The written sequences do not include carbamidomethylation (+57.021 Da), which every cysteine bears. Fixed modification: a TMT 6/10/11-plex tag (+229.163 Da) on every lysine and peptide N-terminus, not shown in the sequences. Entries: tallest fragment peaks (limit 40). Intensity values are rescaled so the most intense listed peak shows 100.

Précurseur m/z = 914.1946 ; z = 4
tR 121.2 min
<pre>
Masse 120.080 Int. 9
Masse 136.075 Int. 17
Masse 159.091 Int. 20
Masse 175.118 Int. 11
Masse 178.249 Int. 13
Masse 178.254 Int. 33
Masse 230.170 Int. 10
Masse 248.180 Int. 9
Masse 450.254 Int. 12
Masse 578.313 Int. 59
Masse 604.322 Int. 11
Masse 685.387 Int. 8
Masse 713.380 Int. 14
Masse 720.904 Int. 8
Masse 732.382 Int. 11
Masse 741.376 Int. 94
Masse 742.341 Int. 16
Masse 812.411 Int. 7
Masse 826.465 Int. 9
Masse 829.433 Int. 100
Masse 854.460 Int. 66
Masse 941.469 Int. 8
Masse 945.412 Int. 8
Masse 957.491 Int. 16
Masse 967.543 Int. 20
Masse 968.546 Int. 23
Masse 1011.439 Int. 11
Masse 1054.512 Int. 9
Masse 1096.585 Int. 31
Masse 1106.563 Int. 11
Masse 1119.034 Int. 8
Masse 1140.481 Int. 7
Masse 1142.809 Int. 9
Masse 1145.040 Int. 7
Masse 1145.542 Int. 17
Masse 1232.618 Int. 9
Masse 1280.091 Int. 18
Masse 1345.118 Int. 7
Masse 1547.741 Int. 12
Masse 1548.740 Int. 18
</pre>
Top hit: GYQYLLEPGDFRHWN(deam)EWGAFQPQMQAVR (confidence 55%); or GYQYLLEPGDFR(cit)HWNEWGAFQPQMQAVR (confidence 25%); or GYQYLLEPGDFRHWNEWGAFQPQMQAVR as its M+1 isotope (confidence 15%)
Organism: Bos taurus | Precursor neutral mass: 3652.749 Da
Marked peaks for the leading candidate:
m/z 175.118: y1+
m/z 604.322: y5+
m/z 732.382: y6+
m/z 829.433: y7+
m/z 957.491: y8+
m/z 1232.618: y11+
m/z 1547.741: y13+
m/z 1145.040: y18++
m/z 450.254: b2+
m/z 578.313: b3+
m/z 741.376: b4+
m/z 854.460: b5+
m/z 967.543: b6+
m/z 1096.585: b7+
m/z 812.411: y7-NH3+
m/z 713.380: a4+
m/z 826.465: a5+
m/z 120.080: imm F
m/z 136.075: imm Y
m/z 159.091: imm W
m/z 230.170: whole tag
m/z 968.546: b6+ isotope
m/z 1145.542: y18++ isotope
m/z 1548.740: y13+ isotope

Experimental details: Organisms in this study: Homo sapiens and Bos taurus. Conditions of this sample: material: eye lens; extract: tryptic peptides, high-pH reversed-phase fraction; fraction: 4. Proteolytic enzyme: trypsin. Spectra from Orbitrap Fusion Lumos, fragmentation method HCD.